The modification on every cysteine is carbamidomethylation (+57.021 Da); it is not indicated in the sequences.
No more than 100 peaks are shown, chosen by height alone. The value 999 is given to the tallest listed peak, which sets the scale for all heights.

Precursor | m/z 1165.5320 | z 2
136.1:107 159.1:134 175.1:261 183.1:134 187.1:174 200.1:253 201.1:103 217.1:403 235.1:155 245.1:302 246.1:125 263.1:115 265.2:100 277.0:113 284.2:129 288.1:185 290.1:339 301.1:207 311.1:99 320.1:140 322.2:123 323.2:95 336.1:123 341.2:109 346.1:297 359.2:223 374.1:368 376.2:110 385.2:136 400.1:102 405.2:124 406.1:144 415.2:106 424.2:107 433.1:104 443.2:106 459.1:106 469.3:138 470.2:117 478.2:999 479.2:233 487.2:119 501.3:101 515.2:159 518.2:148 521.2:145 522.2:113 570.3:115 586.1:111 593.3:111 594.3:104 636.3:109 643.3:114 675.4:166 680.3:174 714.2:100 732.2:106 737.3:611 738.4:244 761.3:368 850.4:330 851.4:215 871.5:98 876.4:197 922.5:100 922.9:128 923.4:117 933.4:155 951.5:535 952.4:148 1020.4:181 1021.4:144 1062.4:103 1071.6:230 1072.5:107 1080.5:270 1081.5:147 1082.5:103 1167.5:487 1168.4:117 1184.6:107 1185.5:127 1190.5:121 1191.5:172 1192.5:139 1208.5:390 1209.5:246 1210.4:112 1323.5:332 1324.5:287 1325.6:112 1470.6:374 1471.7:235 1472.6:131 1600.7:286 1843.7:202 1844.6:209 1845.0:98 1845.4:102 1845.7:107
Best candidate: AQTGEPFEFDQETLGSDGVFR
Confidence: high
PTMs: none
Elemental formula: C102H148N26O37
Bonds covered: 15 of 20
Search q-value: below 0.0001
Taxon: Trichodesmium erythraeum
Measured neutral mass: 2329.049 Da
Peaks accounted for: 175.1 (y1), 183.1 (b2-NH3), 200.1 (b2), 301.1 (b3), 322.2 (y2), 459.1 (a5), 478.2 (y4), 479.2 (y4 isotope), 487.2 (b5), 593.3 (y5), 680.3 (y6), 714.2 (b7-NH3), 737.3 (y7), 738.4 (y7 isotope), 850.4 (y8), 851.4 (y8 isotope), 922.5 (y16++), 951.5 (y9), 952.4 (y9 isotope), 1080.5 (y10), 1081.5 (y10 isotope), 1190.5 (y11-H2O), 1208.5 (y11), 1209.5 (y11 isotope), 1323.5 (y12), 1324.5 (y12 isotope), 1470.6 (y13), 1471.7 (y13 isotope), 1843.7 (y16), 1844.6 (y16 isotope)

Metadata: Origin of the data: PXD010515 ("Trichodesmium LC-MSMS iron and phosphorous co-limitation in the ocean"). The sample derives from Trichodesmium erythraeum IMS101. The sample: strain: IMS101. Digestion of the proteins employed trypsin. Which instrument? Orbitrap Fusion. Fragment masses are of low resolution, good to about 0.5 m/z.